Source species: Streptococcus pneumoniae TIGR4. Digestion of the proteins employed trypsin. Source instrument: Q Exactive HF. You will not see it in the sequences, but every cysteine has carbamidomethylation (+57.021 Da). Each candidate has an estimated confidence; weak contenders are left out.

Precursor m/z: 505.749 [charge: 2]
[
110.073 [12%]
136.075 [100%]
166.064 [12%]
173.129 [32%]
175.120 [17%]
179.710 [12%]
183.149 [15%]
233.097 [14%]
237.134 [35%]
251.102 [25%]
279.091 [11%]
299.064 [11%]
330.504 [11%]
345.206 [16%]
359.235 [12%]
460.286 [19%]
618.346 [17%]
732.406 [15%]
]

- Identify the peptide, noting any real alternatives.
  YDNGTTALR (prob. 99%)

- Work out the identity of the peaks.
  Imm-Y 136.075, y1 175.120, a2 251.102, y3 359.235, y4 460.286, y6 618.346, y7 732.406